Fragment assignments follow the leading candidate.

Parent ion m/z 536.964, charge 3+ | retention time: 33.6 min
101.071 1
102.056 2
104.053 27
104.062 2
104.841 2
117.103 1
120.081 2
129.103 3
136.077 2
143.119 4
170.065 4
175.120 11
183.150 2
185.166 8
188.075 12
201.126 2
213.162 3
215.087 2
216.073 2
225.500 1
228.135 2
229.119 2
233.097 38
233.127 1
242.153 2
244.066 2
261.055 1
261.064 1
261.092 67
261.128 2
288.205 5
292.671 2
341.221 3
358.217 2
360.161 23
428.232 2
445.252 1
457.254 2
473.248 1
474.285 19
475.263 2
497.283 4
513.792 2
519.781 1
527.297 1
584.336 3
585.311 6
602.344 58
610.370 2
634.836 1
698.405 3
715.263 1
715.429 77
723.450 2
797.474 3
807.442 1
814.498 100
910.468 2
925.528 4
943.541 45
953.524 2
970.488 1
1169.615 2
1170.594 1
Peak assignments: 175.12 -> y1 +R, 807.44 -> y6, 1169.62 -> y10, 585.31 -> y10^2, 634.84 -> y11^2 +V, 228.14 -> b2 +VQ, 341.22 -> b3 +L, 101.07 -> immonium Q, 102.06 -> immonium E, 120.08 -> immonium F
Hits:
1. VQLVGFGTFEVKER	0.90
Calculated mass: 1607.8671 Da
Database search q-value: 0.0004
Species: Acididesulfobacillus acetoxydans
Observed mass: 1607.870 Da
Residues the ladder does not order: V1-Q2, G5-T8, F9-E13
Further peaks fit a co-eluting peptide: MEVIQWLR (2+), giving 261.09 -> b2, 288.21 -> y2, 360.16 -> b3, 473.25 -> b4, 474.29 -> y3, 602.34 -> y4, 715.43 -> y5, 814.50 -> y6, 943.54 -> y7

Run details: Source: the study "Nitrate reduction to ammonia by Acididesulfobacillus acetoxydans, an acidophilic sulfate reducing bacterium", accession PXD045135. The biological material was derived from Acididesulfobacillus acetoxydans. Experimental condition: strain: DSM 29876; material: cells; medium: anoxic basal medium with glycerol and yeast extract; time: mid-exponential phase; treatment: nitrate as electron acceptor (20 mM nitrate). Proteins were digested with trypsin. Recorded with HCD fragmentation (instrument: Orbitrap Exploris 480).